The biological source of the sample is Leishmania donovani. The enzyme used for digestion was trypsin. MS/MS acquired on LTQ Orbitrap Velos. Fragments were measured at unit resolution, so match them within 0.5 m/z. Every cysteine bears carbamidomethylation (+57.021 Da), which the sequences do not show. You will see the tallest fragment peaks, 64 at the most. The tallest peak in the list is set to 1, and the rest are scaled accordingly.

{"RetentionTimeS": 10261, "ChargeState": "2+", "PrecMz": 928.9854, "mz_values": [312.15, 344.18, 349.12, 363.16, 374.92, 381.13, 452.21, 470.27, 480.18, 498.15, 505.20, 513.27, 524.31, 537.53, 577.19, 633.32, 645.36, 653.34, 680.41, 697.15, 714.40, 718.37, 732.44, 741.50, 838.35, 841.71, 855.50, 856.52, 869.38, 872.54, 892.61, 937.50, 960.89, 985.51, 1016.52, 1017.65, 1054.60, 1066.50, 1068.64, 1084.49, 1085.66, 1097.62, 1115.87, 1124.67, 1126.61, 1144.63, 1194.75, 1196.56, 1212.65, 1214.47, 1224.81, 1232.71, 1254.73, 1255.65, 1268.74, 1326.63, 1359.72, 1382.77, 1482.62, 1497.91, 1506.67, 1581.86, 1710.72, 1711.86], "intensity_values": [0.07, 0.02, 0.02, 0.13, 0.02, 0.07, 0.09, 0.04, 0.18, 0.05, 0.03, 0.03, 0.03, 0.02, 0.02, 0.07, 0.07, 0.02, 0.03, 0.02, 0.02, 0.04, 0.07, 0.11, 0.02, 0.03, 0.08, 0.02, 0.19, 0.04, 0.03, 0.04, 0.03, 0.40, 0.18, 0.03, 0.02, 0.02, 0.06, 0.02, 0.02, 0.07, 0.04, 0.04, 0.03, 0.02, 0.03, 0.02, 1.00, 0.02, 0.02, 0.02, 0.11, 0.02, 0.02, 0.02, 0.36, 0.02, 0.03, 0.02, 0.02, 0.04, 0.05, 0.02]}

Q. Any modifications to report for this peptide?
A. Yes. Mods: cyclisation to pyroglutamate on the N-terminus.

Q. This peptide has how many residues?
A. A total of 16 residues.

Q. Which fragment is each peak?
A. 633.32 [y5], 732.44 [y6 +V], 869.38 [y7 +H], 1016.52 [y8 +F], 1212.65 [y10 +PV], 1359.72 [y11 +F], 680.41 [y11++], 312.15 [b3 +[-17.0265]-QLS], 498.15 [b5 +SV], 645.36 [b6 +F], 1482.62 [b13], 1581.86 [b14 +V], 1710.72 [b15 +E], 1194.75 [y10-H2O], 381.13 [b4-H2O], 480.18 [b5-H2O], 470.27 [a5], 1017.65 [y8 13C], 1711.86 [b15 13C]

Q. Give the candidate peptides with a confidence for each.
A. [-17.0265]-QLSSVFPVFHVEEVEK [near certain, 99%]

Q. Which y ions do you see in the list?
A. y5, y6, y7, y8, y10 and y11.

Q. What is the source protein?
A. Polyprenyl synthetase family protein (CGC20_30370, A0A504Y1H0), residues 952 to 967 (other genes whose proteins hold it: 4).

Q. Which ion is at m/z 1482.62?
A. m/z: 1482.62 | Ion: b13 | Description: the first 13 residues (QLSSVFPVFHVEE), charge 1+